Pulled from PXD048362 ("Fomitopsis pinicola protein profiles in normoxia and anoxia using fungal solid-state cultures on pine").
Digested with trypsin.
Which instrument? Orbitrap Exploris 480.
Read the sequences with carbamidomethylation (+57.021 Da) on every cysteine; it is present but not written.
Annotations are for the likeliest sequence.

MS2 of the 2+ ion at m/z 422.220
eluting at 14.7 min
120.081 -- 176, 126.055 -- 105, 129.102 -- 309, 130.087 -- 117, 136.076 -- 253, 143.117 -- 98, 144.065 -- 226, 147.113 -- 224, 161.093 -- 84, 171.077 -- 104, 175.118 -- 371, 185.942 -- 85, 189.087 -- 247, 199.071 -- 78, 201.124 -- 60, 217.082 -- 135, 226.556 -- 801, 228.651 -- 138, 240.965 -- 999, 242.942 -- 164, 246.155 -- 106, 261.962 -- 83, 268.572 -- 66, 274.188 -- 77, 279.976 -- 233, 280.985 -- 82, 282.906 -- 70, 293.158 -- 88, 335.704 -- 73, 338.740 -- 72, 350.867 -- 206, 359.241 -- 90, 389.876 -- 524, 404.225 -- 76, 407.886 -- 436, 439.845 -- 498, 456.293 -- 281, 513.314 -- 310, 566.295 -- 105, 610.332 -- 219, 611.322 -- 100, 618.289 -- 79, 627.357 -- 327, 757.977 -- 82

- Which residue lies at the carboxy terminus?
  R (arginine).

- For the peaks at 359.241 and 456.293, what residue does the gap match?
  The peaks are 97.052 apart, matching proline (P) with residue mass 97.053.

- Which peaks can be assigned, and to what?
  175.118: y(1)
189.087: a(2)
199.071: b(2)-H2O
217.082: b(2)
228.651: y(4) 2+
246.155: y(2)
359.241: y(3)
456.293: y(4)
513.314: y(5)
610.332: y(6)-NH3
627.357: y(6)

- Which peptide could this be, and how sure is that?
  {"DTNGPIAR": "confident"}

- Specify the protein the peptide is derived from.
  Transcription elongation factor SPT5 (DAEQUDRAFT_732901, A0A165LCB7, Daedalea quercina), residues 718 to 725; number of other genes with the same peptide: 1.

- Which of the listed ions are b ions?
  b2.

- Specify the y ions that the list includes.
  y1, y2, y3, y4, y5 and y6.

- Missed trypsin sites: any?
  No.